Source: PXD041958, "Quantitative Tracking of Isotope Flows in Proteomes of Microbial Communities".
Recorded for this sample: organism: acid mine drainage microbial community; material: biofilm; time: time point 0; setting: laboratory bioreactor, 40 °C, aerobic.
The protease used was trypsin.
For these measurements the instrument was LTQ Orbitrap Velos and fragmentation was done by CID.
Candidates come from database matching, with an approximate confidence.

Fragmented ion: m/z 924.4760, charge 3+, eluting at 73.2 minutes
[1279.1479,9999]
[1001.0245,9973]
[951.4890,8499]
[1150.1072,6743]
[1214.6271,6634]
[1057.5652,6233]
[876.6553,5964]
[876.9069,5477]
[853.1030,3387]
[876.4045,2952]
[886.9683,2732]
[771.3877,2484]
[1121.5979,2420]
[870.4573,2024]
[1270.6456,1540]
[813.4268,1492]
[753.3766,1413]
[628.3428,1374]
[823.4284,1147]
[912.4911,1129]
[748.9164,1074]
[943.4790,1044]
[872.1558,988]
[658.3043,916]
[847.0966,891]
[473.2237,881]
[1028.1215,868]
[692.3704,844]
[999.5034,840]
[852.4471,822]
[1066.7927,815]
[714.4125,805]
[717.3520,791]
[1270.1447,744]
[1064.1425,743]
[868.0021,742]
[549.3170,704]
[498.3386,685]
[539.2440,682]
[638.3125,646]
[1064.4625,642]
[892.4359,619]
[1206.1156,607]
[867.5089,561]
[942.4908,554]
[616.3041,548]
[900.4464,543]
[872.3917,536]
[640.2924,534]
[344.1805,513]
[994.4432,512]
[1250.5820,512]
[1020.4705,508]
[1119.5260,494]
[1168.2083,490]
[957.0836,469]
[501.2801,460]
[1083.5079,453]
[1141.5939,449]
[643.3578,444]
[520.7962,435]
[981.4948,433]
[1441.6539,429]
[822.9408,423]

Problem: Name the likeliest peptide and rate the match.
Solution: TLEEGQLVEFEIQSGAKGPQAANVQK (confidence 0.99)

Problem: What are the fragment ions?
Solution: 344.1805 -> b3, 473.2237 -> b4, 520.7962 -> y10^2, 628.3428 -> y13^2, 640.2924 -> b6-H2O, 658.3043 -> b6, 692.3704 -> y14^2, 748.9164 -> y15^2, 753.3766 -> b7-H2O, 771.3877 -> b7, 813.4268 -> y16^2, 852.4471 -> b8-H2O, 853.1030 -> y24^3, 870.4573 -> b8, 886.9683 -> y17^2, 912.4911 -> y9, 942.4908 -> y18-H2O^2, 951.4890 -> y18^2, 981.4948 -> b9-H2O, 999.5034 -> b9, 1001.0245 -> y19^2, 1057.5652 -> y20^2, 1121.5979 -> y21^2, 1141.5939 -> y22-NH3^2, 1150.1072 -> y22^2, 1206.1156 -> y23-NH3^2, 1214.6271 -> y23^2, 1270.1447 -> y24-H2O^2, 1270.6456 -> y24-NH3^2, 1279.1479 -> y24^2